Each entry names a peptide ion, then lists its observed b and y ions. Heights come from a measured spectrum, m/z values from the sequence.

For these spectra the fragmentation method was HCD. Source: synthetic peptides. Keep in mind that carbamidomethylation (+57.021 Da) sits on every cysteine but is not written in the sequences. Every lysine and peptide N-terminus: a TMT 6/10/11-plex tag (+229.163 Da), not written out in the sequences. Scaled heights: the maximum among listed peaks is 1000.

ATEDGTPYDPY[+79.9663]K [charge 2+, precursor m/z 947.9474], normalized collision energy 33
<pre>
301.207 : 100 b_1
376.276 : 130 y_1
402.255 : 50 b_2
531.298 : 70 b_3
619.305 : 10 y_2
646.325 : 330 b_4
703.346 : 50 b_5
716.358 : 1000 y_3
804.394 : 210 b_6
831.385 : 50 y_4
1064.510 : 30 b_8
1091.501 : 90 y_6
1179.537 : 310 b_9
1249.570 : 40 y_8
</pre>

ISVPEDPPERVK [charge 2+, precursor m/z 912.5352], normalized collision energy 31
<pre>
343.254 : 80 b_1
376.276 : 20 y_1
430.286 : 90 b_2
477.800 : 160 y_6++
529.355 : 170 b_3
631.445 : 20 y_3
648.361 : 10 y_9++
755.450 : 20 b_5
870.477 : 680 b_6
954.593 : 1000 y_6
1069.620 : 10 y_7
1295.716 : 110 y_9
1394.784 : 10 y_10
1481.816 : 30 y_11
</pre>

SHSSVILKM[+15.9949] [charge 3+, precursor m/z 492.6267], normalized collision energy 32
<pre>
166.053 : 494 y_1
227.634 : 228 b_2++
271.150 : 342 b_3++
314.666 : 722 b_4++
318.701 : 51 y_3++
364.200 : 772 b_5++
375.243 : 89 y_4++
420.742 : 215 b_6++
454.261 : 380 b_2
523.311 : 1000 y_2
541.293 : 139 b_3
628.325 : 696 b_4
636.395 : 949 y_3
655.913 : 228 b_8++
727.394 : 1000 b_5
749.479 : 506 y_4
840.478 : 253 b_6
848.548 : 76 y_5
</pre>

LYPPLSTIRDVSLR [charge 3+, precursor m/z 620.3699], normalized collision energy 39
<pre>
175.119 : 600 y_1
288.203 : 30 y_2
343.254 : 440 b_1
373.219 : 10 y_6++
375.235 : 60 y_3
429.761 : 40 y_7++
474.303 : 380 y_4
480.285 : 30 y_8++
506.318 : 1000 b_2
523.801 : 30 y_9++
589.330 : 130 y_5
603.370 : 50 b_3
628.870 : 70 y_11++
635.890 : 30 b_9++
677.396 : 460 y_12++
693.403 : 190 b_10++
742.937 : 30 b_11++
758.928 : 220 y_13++
786.453 : 130 b_12++
813.507 : 40 b_5
842.995 : 80 b_13++
900.539 : 20 b_6
1001.587 : 20 b_7
1256.732 : 10 y_11
</pre>